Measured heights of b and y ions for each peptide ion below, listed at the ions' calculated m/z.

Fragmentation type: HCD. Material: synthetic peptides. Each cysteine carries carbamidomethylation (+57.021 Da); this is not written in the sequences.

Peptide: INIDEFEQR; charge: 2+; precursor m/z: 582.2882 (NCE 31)
- (175.119, 9.0) y1
- (228.134, 100.0) b2
- (303.178, 16.0) y2
- (341.218, 5.0) b3
- (432.220, 11.0) y3
- (456.245, 3.0) b4
- (468.725, 3.0) y7++
- (525.746, 1.0) y8++
- (579.289, 30.0) y4
- (708.331, 40.0) y5
- (823.358, 93.0) y6
- (936.442, 74.0) y7
- (1050.485, 33.0) y8

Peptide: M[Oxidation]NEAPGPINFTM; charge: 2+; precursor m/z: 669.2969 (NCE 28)
- (150.058, 34.0) y1
- (251.106, 81.0) y2
- (262.086, 48.0) b2
- (391.128, 70.0) b3
- (398.174, 25.0) y3
- (462.165, 98.0) b4
- (512.217, 7.0) y4
- (616.240, 27.0) b6
- (722.354, 11.0) y6
- (826.376, 30.0) b8
- (876.428, 100.0) y8
- (940.419, 41.0) b9
- (1087.488, 24.0) b10

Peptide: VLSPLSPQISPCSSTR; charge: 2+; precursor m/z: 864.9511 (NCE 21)
- (213.160, 3.0) b2
- (300.192, 5.0) b3
- (510.329, 9.0) b5
- (566.774, 3.0) y10++
- (597.361, 27.0) b6
- (610.290, 4.0) y11++
- (707.314, 15.0) y6
- (715.359, 100.0) y13++
- (758.875, 67.0) y14++
- (794.346, 24.0) y7
- (815.417, 2.0) y15++
- (822.472, 2.0) b8
- (907.430, 3.0) y8
- (935.556, 12.0) b9
- (1022.588, 8.0) b10
- (1035.489, 1.0) y9
- (1132.542, 50.0) y10
- (1219.574, 12.0) y11
- (1332.658, 1.0) y12
- (1429.710, 4.0) y13
- (1516.742, 1.0) y14

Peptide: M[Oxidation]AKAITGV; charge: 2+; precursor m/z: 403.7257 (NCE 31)
- (118.086, 76.0) y1
- (175.108, 100.0) y2
- (219.080, 18.0) b2
- (266.152, 3.0) b5++
- (276.155, 17.0) y3
- (347.175, 15.0) b3
- (418.212, 43.0) b4
- (531.296, 31.0) b5
- (632.344, 11.0) b6
- (659.409, 4.0) y7
- (689.365, 15.0) b7